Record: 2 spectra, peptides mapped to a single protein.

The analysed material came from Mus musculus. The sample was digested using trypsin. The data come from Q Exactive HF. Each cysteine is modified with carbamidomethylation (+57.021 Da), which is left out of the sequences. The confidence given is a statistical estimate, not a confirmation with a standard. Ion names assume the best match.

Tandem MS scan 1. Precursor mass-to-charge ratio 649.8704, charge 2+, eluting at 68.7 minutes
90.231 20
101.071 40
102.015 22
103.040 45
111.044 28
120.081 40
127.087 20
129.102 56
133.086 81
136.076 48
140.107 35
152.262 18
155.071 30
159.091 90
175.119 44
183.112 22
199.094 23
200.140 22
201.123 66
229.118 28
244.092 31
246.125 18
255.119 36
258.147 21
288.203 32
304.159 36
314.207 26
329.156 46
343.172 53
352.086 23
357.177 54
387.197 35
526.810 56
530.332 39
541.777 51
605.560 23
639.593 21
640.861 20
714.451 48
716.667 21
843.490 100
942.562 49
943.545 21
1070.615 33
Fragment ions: immonium Q (101.071), y1 (175.119), a2 (201.123), b2 (229.118), y2 (288.203), b3 (357.177), y8-H2O++ (526.810), y4 (530.332), prec-H2O++ (640.861), y5 (714.451), y6 (843.490), y7 (942.562), y8 (1070.615)
Hits:
  LDQVEK(+56.03)ELLR - 0.90

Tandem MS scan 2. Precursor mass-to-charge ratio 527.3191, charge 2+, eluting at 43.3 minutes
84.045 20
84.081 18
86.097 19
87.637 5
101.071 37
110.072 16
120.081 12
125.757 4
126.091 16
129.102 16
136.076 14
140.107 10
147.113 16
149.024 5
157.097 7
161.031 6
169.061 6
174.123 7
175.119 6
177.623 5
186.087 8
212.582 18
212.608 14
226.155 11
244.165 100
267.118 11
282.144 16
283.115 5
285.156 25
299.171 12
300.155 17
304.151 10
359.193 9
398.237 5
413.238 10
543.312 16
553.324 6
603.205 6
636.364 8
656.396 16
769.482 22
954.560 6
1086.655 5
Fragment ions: immonium Q-NH3 (84.045), immonium K-NH3 (84.081), immonium L/I (86.097), immonium Q (101.071), a2 (129.102), y1 (147.113), b2 (157.097), internal GQ (186.087), y2-H2O (226.155), y2 (244.165), b3 (285.156), internal GQL (299.171), internal K(+56.03)D (300.155), y3 (359.193), b4 (398.237), internal LK(+56.03)D (413.238), y4 (543.312), y5 (656.396), y6 (769.482), y8 (954.560)
Hits:
  VGQLLK(+56.03)DPK - 0.90

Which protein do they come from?
ATP synthase peripheral stalk subunit OSCP, mitochondrial (Atp5po, Q9DB20).

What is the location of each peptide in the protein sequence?
LDQVEKELLR (55-64), VGQLLKDPK (65-73).

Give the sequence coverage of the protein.
19 out of 213 residues (9%).